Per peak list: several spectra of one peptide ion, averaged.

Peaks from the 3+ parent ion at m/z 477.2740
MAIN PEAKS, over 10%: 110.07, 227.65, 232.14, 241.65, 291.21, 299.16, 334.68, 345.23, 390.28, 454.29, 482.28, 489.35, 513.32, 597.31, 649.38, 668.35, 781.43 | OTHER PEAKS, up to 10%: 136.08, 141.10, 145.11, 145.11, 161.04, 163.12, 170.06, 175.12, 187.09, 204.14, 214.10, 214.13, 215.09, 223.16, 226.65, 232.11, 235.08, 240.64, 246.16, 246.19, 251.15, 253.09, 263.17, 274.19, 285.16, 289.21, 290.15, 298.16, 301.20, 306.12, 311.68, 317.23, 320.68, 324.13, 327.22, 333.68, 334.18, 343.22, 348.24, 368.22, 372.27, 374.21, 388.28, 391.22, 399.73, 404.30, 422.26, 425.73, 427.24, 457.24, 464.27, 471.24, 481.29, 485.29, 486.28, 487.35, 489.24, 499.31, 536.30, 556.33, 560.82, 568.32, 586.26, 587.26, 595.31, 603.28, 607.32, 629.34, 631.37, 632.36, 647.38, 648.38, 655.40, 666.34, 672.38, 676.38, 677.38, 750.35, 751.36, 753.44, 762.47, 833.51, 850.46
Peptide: [iTRAQ4plex]-SLHDALC[Carbamidomethyl]VVK[iTRAQ4plex] (confident)
Modifications: an iTRAQ 4-plex tag on the N-terminus, carbamidomethylation on C7 and an iTRAQ 4-plex tag on K10
Molecular formula: C57[13C]6H108N16[15N]2O17S
Bonds covered: 9 of 9
Marked peaks: 110.07: H immonium, 145.11: whole tag, 223.16: int LH-CO, 232.14: b(1), 241.65: b(3)^2+, 251.15: int LH, 253.09: int HD, 274.19: y(1)-NH3, 290.15: b(4)-H2O^2+, 291.21: y(1), 299.16: b(4)^2+, 317.23: a(2), 324.13: int HDA, 327.22: b(2)-H2O, 334.68: b(5)^2+, 345.23: b(2), 372.27: y(2)-H2O, 390.28: y(2), 391.22: b(6)^2+, 454.29: a(3), 471.24: b(7)^2+, 482.28: b(3), 489.35: y(3), 597.31: b(4), 631.37: y(4)-H2O, 632.36: y(4)-NH3, 649.38: y(4), 668.35: b(5), 753.44: a(6), 762.47: y(5), 781.43: b(6), 833.51: y(6)

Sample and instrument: Species of origin: Plasmodium falciparum. Precursor fragmentation: HCD.